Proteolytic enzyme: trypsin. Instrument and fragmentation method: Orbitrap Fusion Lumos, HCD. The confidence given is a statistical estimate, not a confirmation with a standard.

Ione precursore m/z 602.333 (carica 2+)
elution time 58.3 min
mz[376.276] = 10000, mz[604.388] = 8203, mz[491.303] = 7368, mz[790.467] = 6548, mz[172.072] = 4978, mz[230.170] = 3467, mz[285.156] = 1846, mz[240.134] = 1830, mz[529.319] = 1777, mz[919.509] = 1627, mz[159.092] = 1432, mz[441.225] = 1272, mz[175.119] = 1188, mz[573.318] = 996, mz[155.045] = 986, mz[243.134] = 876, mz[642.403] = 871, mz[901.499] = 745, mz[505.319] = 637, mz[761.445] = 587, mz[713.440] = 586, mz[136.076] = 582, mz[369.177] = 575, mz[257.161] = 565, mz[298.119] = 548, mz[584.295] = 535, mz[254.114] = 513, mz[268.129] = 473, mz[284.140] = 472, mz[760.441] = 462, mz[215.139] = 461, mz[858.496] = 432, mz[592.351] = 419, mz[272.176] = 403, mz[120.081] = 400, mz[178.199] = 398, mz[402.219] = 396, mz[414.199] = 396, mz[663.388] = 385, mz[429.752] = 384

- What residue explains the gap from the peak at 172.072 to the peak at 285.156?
  A difference of 113.084 is observed; it matches leucine or isoleucine (L/I), residue mass 113.084.

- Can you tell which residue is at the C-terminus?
  K, that is, lysine.

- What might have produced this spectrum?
  #1 GNLEWLDK[+229.1629] (prob. 0.99)

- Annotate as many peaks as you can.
  155.045  b2-17
159.092  W immonium
172.072  b2
215.139  int. LE-28
230.170  tag ion
243.134  int. LE
257.161  a3
268.129  b3-17
285.156  b3
376.276  y1
414.199  b4
491.303  y2
604.388  y3
790.467  y4
901.499  y5-18
919.509  y5

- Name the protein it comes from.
  Vacuolar protein-sorting-associated protein 25 (Vps25, Q9CQ80), residues 85 to 92.

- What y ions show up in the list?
  y1, y2, y3, y4 and y5.

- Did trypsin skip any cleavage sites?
  None.

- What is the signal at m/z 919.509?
  The peak at m/z 919.509 is the ion y5, which here means the last 5 residues (EWLDK), charge 1+.